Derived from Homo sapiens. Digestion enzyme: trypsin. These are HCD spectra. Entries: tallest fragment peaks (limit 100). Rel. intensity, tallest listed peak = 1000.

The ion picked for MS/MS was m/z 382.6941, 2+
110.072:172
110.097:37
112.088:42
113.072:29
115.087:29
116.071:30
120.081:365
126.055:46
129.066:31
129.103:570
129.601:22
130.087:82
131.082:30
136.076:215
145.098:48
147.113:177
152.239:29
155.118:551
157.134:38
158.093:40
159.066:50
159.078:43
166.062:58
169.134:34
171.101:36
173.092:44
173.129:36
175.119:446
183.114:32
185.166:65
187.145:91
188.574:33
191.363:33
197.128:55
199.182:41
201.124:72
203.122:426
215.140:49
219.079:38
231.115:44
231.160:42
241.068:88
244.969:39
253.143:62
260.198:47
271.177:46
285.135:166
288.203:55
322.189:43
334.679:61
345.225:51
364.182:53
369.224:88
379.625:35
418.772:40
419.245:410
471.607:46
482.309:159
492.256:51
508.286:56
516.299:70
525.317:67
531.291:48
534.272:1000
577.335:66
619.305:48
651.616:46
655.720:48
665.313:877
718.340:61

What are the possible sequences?
VMDMIR
Estimated probability: 0.98

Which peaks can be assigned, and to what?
{"y4": 534.272, "y5": 665.313, "y1": 175.119, "a2": 203.122, "y3": 419.245, "y2": 288.203, "y2-17": 271.177, "b2": 231.115, "Imm-R-17": 112.088, "y1-17": 158.093}

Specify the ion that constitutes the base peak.
The peak at m/z 534.272 is the ion y4, which here means the last 4 residues (DMIR), charge 1+.

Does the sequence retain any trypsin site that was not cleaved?
No.

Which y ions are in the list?
y1, y2, y3, y4 and y5.

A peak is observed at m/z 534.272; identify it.
The signal at m/z 534.272 corresponds to y4, namely the last 4 residues (DMIR), charge 1+.